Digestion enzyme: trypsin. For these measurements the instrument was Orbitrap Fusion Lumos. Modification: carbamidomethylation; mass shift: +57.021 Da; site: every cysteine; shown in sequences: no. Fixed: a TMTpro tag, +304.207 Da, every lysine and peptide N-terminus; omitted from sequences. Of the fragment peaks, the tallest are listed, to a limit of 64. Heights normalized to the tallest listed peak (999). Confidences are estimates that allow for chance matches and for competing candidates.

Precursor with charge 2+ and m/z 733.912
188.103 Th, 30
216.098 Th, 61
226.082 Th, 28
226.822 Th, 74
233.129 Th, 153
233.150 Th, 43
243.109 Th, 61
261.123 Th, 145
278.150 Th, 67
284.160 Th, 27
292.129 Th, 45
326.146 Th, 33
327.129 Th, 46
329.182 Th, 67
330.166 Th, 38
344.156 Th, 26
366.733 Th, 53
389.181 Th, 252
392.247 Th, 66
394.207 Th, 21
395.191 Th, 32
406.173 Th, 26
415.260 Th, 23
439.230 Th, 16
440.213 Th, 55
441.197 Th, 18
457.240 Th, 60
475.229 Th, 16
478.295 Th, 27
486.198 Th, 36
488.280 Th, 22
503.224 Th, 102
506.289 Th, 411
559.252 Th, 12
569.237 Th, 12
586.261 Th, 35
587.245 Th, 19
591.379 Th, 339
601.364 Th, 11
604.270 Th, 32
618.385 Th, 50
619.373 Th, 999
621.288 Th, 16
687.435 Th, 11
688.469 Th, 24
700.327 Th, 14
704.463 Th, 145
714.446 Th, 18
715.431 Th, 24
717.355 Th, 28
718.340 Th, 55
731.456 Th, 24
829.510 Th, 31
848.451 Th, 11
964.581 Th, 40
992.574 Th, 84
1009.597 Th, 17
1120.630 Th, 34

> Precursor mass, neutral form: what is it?
1465.809 Da, i.e. (m/z − 1.00728) × 2.

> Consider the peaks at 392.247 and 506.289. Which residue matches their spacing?
Gap: 114.042 | Match: asparagine (N) | Residue mass: 114.043

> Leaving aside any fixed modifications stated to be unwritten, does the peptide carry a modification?
No, nothing to report.

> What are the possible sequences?
SNILPYQNTL (0.99)

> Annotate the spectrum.
- 233.150: y2
- 848.451: y7
- 392.247: b1
- 506.289: b2
- 619.373: b3
- 829.510: b5
- 992.574: b6
- 1120.630: b7
- 329.182: y3-H2O
- 330.166: y3-NH3
- 457.240: y4-H2O
- 621.288: y5-NH3
- 717.355: y6-H2O
- 718.340: y6-NH3
- 488.280: b2-H2O
- 601.364: b3-H2O
- 714.446: b4-H2O
- 715.431: b4-NH3
- 478.295: a2
- 591.379: a3
- 964.581: a6
- 188.103: internal-NT-CO
- 216.098: internal-NT
- 233.129: internal-PY-CO
- 243.109: internal-QN
- 261.123: internal-PY
- 292.129: internal-YQ
- 326.146: internal-QNT-H2O
- 344.156: internal-QNT
- 389.181: internal-PYQ
- 406.173: internal-YQN
- 503.224: internal-PYQN
- 604.270: internal-PYQNT

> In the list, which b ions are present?
b1, b2, b3, b5, b6 and b7.